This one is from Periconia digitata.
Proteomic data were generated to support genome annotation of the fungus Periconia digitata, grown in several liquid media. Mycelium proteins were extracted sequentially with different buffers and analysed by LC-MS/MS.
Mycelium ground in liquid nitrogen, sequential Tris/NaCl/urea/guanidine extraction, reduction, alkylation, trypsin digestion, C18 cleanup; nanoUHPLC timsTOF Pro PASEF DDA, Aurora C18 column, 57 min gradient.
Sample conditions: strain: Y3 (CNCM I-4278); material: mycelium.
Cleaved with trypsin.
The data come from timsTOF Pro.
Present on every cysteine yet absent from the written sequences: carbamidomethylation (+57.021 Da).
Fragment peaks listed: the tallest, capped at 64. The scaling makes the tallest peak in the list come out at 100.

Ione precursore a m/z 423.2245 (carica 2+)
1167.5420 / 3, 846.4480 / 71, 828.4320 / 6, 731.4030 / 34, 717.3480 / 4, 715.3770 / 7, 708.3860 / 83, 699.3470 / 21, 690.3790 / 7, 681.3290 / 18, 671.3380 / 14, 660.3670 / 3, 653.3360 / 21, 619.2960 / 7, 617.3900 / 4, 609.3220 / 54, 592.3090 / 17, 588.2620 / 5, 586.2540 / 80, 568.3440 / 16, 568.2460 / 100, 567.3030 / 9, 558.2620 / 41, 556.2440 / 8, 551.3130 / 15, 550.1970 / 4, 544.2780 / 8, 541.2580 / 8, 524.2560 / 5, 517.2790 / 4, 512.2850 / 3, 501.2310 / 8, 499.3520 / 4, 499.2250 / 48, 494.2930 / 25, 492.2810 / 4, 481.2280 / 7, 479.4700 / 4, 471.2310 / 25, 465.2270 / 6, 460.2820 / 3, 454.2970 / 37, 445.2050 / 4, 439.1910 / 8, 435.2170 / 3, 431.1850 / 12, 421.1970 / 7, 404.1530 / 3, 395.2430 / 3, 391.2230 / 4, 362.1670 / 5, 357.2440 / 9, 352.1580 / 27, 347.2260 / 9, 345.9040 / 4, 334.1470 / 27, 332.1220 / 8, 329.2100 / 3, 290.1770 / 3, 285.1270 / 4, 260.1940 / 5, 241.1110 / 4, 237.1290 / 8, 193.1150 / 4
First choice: HVDFSLK
Match confidence: very strong, 99%
Could also be: none close
Formula: C39H60N10O11
Matched intensity: 56%
Cleavages seen: 5 of 6
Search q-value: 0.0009
Residues whose order the peaks leave open: L6-K7
Interpreted peaks: b2 237.1290 | b4-H2O 2+ 241.1110 | y2 260.1940 | b3-H2O 334.1470 | y3 347.2260 | b3 352.1580 | internal VDF 362.1670 | a4 471.2310 | y4 494.2930 | b4 499.2250 | a5 558.2620 | b5-H2O 568.2460 | b5 586.2540 | y5 609.3220 | b6-H2O 681.3290 | y6-H2O 690.3790 | y6 708.3860